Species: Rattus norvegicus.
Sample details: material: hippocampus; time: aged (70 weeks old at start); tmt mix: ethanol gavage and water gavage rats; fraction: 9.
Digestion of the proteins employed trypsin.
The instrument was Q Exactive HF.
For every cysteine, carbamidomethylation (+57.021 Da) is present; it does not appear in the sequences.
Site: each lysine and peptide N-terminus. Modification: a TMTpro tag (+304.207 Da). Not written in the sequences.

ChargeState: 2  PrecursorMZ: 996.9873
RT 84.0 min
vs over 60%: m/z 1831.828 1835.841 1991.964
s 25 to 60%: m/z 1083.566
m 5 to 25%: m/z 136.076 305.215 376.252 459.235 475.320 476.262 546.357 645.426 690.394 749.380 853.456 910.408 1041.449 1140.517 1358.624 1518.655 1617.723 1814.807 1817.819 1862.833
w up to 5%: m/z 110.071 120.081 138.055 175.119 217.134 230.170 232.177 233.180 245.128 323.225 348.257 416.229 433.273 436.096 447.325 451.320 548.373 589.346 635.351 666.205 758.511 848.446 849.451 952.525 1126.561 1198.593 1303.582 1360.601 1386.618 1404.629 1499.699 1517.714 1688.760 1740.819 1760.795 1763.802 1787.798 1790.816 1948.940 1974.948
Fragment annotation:
| m/z | ion |
|---|---|
| 120.081 | Imm-F |
| 136.076 | Imm-Y |
| 175.119 | y1 |
| 305.215 | whole tag |
| 348.257 | a1 |
| 376.252 | b1 |
| 436.096 | int(CCD) |
| 447.325 | a2 |
| 459.235 | y4-NH3 |
| 475.320 | b2 |
| 476.262 | y4 |
| 589.346 | y5 |
| 635.351 | b3 |
| 690.394 | y6 |
| 853.456 | y7 |
| 910.408 | b5 |
| 952.525 | y8 |
| 1041.449 | b6 |
| 1083.566 | y9 |
| 1140.517 | b7 |
| 1198.593 | y10 |
| 1303.582 | b8 |
| 1358.624 | y11 |
| 1386.618 | b9-H2O |
| 1404.629 | b9 |
| 1499.699 | b10-H2O |
| 1517.714 | b10 |
| 1518.655 | y12 |
| 1617.723 | y13 |
Peptide matches:
1. AVCCDMVYTLPFGR [very high, 99%]
Mods: only the fixed ones | Chemical formula: C81[13C]7H138N20[15N]2O24S3 | Calculated monoisotopic mass: 1991.9592 Da | Error: +0.4 ppm | Protein's organism: Rattus norvegicus | Measured neutral mass: 1991.960 Da | Order not shown by the fragments: P11-G13